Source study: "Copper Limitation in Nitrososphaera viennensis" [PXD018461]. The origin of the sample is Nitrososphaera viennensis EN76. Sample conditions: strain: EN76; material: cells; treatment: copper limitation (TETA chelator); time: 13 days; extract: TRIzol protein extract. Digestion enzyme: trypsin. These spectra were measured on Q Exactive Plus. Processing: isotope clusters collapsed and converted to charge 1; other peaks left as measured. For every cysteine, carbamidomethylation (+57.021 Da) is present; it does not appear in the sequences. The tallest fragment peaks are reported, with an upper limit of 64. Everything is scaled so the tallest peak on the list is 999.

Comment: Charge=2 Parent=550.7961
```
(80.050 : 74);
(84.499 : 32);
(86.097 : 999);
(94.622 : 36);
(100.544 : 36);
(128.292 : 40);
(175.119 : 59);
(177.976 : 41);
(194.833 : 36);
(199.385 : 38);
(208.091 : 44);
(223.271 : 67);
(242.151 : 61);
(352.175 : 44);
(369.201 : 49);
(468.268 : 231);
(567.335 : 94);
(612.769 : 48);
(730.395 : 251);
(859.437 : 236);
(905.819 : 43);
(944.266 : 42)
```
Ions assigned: y1 (175.119), y3 (369.201), y4 (468.268), y5 (567.335), y6 (730.395), y7 (859.437), b3 (242.151), y3-17 (352.175), imm(L/I) (86.097)
Candidate peptides:
* AGIEYVVGHR (0.99)
Modifications: none
Error: +0.2 ppm
Matched intensity: 78%
Bonds covered: 6 of 9
Protein match: DNA primase DnaG (dnaG, A0A060HGP2)
Protein positions: 428-437
Protein's organism: Nitrososphaera viennensis
Residues the ladder does not order: A1-I3, G8-H9